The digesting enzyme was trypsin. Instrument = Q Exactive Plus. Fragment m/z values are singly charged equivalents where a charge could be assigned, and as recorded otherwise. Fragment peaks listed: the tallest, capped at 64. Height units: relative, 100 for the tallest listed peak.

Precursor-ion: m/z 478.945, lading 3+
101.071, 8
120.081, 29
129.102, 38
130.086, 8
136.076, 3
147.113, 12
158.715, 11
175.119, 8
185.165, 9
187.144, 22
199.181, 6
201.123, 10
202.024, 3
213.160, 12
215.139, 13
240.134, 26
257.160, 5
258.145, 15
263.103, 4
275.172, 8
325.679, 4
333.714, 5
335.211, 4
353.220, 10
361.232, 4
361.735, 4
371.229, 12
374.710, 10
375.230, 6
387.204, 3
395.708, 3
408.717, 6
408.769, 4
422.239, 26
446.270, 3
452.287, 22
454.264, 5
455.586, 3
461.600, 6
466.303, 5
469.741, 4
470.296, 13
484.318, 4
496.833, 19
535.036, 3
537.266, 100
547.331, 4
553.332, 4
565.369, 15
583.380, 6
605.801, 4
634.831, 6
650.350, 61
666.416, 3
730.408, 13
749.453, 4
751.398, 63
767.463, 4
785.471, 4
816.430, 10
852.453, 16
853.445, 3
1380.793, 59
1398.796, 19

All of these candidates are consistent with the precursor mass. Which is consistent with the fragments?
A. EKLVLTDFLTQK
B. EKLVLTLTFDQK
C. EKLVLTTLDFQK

Pick C, EKLVLTTLDFQK. b and y ions matched to peaks: 8 for A, 9 for B and 13 for C.

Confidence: very strong, 99%
Identified fragments:
101.07 Imm-Q
120.08 Imm-F
129.10 y1-H2O
130.09 y1-NH3
147.11 y1
185.17 internal LV-CO
187.14 internal LT-CO
213.16 internal LV
215.14 internal LT
240.13 b2-H2O
257.16 y2-H2O
258.15 b2
263.10 internal DF
275.17 y2
325.68 y5(2+)
333.71 b6-H2O(2+)
353.22 b3-H2O
371.23 b3
422.24 y3
452.29 b4-H2O
470.30 b4
537.27 y4
565.37 b5-H2O
583.38 b5
650.35 y5
666.42 b6-H2O
751.40 y6
767.46 b7-H2O
785.47 b7
852.45 y7